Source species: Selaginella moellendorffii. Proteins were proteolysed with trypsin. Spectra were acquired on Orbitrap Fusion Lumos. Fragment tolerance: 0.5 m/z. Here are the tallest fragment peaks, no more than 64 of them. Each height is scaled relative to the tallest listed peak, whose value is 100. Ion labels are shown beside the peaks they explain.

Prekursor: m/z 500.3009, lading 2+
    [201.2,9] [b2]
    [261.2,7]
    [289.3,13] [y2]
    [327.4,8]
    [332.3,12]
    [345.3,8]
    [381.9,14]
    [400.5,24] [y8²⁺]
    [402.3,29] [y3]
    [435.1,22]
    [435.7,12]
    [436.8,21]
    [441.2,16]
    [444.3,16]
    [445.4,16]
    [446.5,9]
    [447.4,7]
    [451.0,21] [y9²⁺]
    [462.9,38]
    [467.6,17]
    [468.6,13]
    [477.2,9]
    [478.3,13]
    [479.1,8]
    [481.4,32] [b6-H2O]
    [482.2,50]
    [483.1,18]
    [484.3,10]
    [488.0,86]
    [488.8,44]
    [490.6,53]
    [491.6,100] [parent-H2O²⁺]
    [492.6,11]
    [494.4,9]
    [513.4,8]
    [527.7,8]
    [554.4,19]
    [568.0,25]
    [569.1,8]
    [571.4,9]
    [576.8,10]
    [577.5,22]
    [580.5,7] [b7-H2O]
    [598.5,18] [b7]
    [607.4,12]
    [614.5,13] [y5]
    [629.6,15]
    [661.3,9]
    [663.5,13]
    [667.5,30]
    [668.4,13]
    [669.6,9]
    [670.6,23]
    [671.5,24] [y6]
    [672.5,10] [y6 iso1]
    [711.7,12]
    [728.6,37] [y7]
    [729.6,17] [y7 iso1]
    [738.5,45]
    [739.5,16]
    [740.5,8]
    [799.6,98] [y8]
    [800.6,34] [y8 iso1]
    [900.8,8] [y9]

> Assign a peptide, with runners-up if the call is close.
VTAGGLVLNR
Confidence in the match: confident, 99%
Other possibilities: none found

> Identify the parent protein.
Integral membrane single C2 domain protein (NTMC2T2.3_1, D8RTE8), residues 494 to 503; the same sequence is also encoded elsewhere (other genes: 1).

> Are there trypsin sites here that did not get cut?
No.